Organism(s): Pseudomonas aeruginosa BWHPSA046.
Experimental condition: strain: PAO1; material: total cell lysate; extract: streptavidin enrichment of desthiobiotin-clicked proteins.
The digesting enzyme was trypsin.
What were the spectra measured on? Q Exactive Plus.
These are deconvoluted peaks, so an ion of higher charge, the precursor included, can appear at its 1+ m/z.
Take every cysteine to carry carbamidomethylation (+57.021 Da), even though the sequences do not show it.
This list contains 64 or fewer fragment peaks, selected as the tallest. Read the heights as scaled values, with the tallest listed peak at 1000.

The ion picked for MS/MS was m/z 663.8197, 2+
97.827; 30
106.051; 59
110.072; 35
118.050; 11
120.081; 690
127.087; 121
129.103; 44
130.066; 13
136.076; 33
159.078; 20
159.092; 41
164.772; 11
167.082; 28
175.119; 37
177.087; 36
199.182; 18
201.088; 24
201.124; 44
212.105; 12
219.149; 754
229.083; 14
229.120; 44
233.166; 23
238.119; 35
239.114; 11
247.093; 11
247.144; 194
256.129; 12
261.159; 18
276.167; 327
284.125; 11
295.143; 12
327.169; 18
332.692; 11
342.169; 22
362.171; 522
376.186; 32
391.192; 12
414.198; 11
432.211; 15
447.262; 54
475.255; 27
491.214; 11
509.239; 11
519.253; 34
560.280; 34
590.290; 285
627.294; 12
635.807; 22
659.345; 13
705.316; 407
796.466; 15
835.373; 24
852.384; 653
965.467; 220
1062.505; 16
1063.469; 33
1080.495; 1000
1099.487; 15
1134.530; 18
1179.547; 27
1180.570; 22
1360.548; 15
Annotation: 175.119 (y1 +R); 276.167 (y2 +T); 391.192 (y3 +D); 519.253 (y4 +Q); 590.290 (y5 +A); 705.316 (y6 +D); 852.384 (y7 +F); 965.467 (y8 +L); 1080.495 (y9 +D); 247.144 (b2 +FV); 362.171 (b3 +D); 475.255 (b4 +L); 1063.469 (y9-17); 219.149 (a2); 447.262 (a4); 201.124 (int DL-28); 229.120 (int DL); 233.166 (int LF-28); 261.159 (int LF); 376.186 (int DLF); 491.214 (int DLFD); 120.081 (F immonium)
Top candidate: FVDLFDAQDTR
Probability: 99%
Chemical formula: C59H87N15O20 | Theoretical neutral mass: 1325.6252 Da | Share of listed intensity explained: 85% | Order taken from the database: F1-V2